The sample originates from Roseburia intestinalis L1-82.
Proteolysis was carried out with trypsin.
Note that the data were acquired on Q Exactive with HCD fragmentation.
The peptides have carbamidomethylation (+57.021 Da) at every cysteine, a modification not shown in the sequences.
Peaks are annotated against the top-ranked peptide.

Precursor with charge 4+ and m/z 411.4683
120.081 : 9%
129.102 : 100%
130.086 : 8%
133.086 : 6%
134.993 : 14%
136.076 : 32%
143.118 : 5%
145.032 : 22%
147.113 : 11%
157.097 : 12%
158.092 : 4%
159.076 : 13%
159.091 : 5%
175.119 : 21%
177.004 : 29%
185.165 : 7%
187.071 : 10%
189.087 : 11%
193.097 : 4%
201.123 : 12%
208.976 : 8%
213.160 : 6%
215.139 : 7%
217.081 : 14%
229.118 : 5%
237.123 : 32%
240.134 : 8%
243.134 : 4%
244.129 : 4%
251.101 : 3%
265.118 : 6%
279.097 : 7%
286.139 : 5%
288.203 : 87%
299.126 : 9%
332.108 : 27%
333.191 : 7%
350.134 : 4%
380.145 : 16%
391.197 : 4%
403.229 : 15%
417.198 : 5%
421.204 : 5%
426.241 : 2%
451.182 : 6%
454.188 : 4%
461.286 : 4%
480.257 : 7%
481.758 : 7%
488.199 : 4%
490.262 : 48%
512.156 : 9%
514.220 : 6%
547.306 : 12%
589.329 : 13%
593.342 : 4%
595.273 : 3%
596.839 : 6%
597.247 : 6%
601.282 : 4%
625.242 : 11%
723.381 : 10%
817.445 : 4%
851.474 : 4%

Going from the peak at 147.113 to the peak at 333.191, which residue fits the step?
For a gap of 186.078, the match is tryptophan (W), with residue mass 186.079.

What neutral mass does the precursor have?
M = (m/z − 1.00728) × 4 = 1641.844 Da.

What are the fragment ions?
* 120.081 = immonium F
* 129.102 = y1-18
* 130.086 = y1-17
* 136.076 = immonium Y
* 147.113 = y1
* 159.091 = immonium W
* 237.123 = a2
* 265.118 = b2
* 286.139 = internal-DAV
* 333.191 = y2
* 350.134 = internal-YDA
* 380.145 = b3
* 391.197 = internal-KFD
* 426.241 = y6(2+)
* 451.182 = b4
* 461.286 = y3
* 481.758 = y7-18(2+)
* 547.306 = y8(2+)
* 596.839 = y9(2+)
* 723.381 = y5
* 851.474 = y6

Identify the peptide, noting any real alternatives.
TYDAVLEKFDKWK - confident, 99%